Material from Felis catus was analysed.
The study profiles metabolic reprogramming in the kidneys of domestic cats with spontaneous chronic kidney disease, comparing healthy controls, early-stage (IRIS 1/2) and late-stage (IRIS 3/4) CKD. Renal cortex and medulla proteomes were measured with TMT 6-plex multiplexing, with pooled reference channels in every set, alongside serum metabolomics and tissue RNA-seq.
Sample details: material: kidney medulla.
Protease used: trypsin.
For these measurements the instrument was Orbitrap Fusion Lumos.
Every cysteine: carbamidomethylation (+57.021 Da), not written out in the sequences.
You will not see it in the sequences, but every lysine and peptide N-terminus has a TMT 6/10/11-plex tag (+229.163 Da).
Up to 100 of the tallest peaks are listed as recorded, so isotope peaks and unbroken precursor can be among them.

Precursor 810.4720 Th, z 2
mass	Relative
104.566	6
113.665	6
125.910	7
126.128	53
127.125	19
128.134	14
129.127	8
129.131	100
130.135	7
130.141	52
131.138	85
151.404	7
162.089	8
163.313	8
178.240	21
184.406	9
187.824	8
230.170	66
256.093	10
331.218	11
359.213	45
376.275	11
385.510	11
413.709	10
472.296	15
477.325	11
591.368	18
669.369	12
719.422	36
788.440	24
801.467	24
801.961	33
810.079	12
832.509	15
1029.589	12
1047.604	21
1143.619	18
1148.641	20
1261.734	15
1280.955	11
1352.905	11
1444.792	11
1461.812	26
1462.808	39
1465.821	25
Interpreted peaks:
m/z 376.275: y1
m/z 477.325: y2
m/z 591.368: y3
m/z 719.422: y4
m/z 832.509: y5
m/z 1047.604: y7
m/z 1148.641: y8
m/z 1261.734: y9
m/z 359.213: b1
m/z 472.296: b2
m/z 788.440: b5
m/z 1029.589: b7
m/z 1143.619: b8
m/z 669.369: b4-H2O
m/z 331.218: a1
m/z 801.467: precursor-H2O^2
m/z 801.961: precursor-NH3^2
m/z 230.170: tag ion
m/z 126.128: reporter ion
m/z 127.125: reporter ion
m/z 128.134: reporter ion
m/z 129.127: reporter ion
m/z 129.131: reporter ion
m/z 130.135: reporter ion
m/z 130.141: reporter ion
m/z 131.138: reporter ion
Call: ELTNTLQNTK (99%)
Monoisotopic mass: 1618.9296 Da; Precursor error: -0.1 ppm; Explained intensity: 75%; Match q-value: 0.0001; Taxon: Felis catus; Observed mass: 1618.929 Da